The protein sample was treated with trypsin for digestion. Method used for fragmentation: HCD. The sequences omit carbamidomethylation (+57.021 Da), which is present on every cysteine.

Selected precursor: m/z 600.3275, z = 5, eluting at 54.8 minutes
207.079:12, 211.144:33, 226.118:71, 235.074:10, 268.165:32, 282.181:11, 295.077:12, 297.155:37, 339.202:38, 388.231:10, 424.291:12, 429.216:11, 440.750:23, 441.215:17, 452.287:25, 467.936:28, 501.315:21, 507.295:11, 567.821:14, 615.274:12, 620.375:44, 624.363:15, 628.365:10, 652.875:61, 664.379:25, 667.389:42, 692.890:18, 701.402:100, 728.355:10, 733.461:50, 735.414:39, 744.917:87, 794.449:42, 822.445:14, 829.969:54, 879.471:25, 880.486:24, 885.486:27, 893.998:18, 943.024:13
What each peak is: 207.079 int(M[Oxidation]S-CO), 211.144 b2, 226.118 int(PQ), 235.074 int(M[Oxidation]S), 268.165 int(PLG), 282.181 int(PAL), 295.077 int(M[Oxidation]M[Oxidation]), 297.155 int(PQA), 339.202 int(PLGA), 424.291 a5, 429.216 int(PALM[Oxidation]), 441.215 y3, 452.287 b5, 467.936 y12^3, 507.295 int(PLGAPA), 567.821 y9^2, 620.375 b7, 624.363 y10^2, 652.875 y11^2, 667.389 y5, 692.890 y12-NH3^2, 701.402 y12^2, 733.461 b8, 744.917 y13^2, 794.449 y14^2, 829.969 y15^2, 879.471 y7, 885.486 y16-NH3^2, 893.998 y16^2
Top candidate: LPLGAPALM[Oxidation]M[Oxidation]SPQAVSPGLVRPDLLHER
Conf.: high
Mods: oxidation on M9 and oxidation on M10
Theoretical neutral mass: 2996.5940 Da
Cleavages seen: 15 of 27
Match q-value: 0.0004